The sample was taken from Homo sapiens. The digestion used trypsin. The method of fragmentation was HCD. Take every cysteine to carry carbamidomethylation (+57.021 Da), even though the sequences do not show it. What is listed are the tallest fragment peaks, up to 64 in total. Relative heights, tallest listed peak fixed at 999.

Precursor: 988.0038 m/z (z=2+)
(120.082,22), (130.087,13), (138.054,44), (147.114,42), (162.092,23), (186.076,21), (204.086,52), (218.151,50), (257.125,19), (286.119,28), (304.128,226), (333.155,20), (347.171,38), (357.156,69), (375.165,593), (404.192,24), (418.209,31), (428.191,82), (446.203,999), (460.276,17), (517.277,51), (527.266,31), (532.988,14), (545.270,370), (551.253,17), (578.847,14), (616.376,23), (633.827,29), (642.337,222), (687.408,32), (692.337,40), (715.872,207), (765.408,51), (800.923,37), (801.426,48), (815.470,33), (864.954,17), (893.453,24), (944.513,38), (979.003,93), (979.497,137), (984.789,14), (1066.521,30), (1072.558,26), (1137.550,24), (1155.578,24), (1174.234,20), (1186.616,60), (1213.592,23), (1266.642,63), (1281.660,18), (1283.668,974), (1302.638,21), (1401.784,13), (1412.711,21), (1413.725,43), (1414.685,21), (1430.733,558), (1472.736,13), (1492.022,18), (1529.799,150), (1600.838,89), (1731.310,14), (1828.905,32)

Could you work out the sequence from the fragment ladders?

A neutral mass of 1973.993 Da follows from the precursor at m/z 988.0038 with charge 2+.

y ions in order from the C-terminus, measured from water plus a proton (19.018):
y1 147.114: +128.096 = K
y2 218.151: +71.037 = A
y4 460.276: +242.125 = possibly E + L/I, or K + N (order not shown)
y5 616.376: +156.100 = R
y6 687.408: +71.032 = A
y7 815.470: +128.062 = Q
y8 944.513: +129.043 = E
y10 1186.616: +242.103 = possibly N + Q (order not shown)
y11 1283.668: +97.052 = P
y12 1430.733: +147.065 = F
y13 1529.799: +99.066 = V
y14 1600.838: +71.039 = A
The whole peptide (MH+) lies 374.16 above the last y ion, matching unidentified residues

Starting from a proton (1.007), the b series reads from the N-terminus:
b(n) 304.128: +303.121 = possibly M(+15.99) + R (order not shown)
b(n) 375.165: +71.037 = A
b(n) 446.203: +71.038 = A
b(n) 545.270: +99.067 = V
b(n) 692.337: +147.067 = F
b(n) 1828.905: +1136.568 = unidentified residues
Subtracting water and the last b ion from MH+: 128.08 = K

These steps get as far as (303.121 Da)AAVFP(242.103 Da)EQAR(242.125 Da)AK, leaving the gaps open.

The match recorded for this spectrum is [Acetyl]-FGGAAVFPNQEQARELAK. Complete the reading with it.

[Acetyl]-FGG weighs 303.122, for the gap of 303.121.
NQ weighs 242.102, for the gap of 242.103.
EL weighs 242.127, for the gap of 242.125.
Calculated mass 1973.996 Da; observed 1973.993 Da.

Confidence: secure, 99%
Annotated peaks:
120.082 → Imm-F
130.087 → y(1)-NH3
147.114 → y(1)
162.092 → a(1)
218.151 → y(2)
257.125 → internal GGAA
286.119 → b(3)-H2O
304.128 → b(3)
347.171 → a(4)
357.156 → b(4)-H2O
375.165 → b(4)
418.209 → a(5)
428.191 → b(5)-H2O
446.203 → b(5)
460.276 → y(4)
517.277 → a(6)
545.270 → b(6)
616.376 → y(5)
633.827 → y(11)-NH3 2+
642.337 → y(11) 2+
687.408 → y(6)
692.337 → b(7)
715.872 → y(12) 2+
765.408 → y(13) 2+
800.923 → y(14) 2+
801.426 → y(14) 2+ isotope
815.470 → y(7)
864.954 → y(16) 2+
944.513 → y(8)
979.003 → parent-H2O 2+
979.497 → parent-NH3 2+
1186.616 → y(10)
1266.642 → y(11)-NH3
1283.668 → y(11)
1412.711 → y(12)-H2O
1430.733 → y(12)
1529.799 → y(13)
1600.838 → y(14)
1828.905 → b(17)